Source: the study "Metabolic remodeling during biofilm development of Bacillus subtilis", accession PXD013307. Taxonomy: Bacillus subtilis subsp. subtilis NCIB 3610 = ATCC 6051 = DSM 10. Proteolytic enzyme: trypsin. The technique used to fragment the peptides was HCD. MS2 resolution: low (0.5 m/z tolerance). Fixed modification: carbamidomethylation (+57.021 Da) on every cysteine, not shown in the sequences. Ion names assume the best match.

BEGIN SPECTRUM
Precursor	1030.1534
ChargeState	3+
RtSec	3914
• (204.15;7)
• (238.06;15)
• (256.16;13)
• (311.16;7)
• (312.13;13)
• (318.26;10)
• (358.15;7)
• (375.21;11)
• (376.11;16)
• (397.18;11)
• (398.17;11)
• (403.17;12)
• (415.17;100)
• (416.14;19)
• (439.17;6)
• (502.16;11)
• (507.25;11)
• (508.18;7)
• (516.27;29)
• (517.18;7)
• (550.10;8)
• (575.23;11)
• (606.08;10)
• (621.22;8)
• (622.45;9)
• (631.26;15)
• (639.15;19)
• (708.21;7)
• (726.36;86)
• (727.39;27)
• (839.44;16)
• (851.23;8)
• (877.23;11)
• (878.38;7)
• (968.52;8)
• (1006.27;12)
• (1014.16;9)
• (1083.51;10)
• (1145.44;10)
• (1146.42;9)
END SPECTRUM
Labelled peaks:
y2 204.15
y3 318.26
y4 415.17
y5 516.27
y7 726.36
y8 839.44
y9 968.52
y10 1083.51
b2 311.16
b4 439.17
b6 639.15
b8 851.23
b10 1145.44
y4-H2O 397.18
b6-H2O 621.22
y4 isotope 416.14
y5 isotope 517.18
y7 isotope 727.39
Proposed peptides:
- YM(+15.99)GASLPDYMVPSAFVEMDELPLTPNGK - 99%
Monoisotopic mass: 3087.4279 Da
Error: +3.4 ppm
Organism: Bacillus subtilis
Measured neutral mass: 3087.438 Da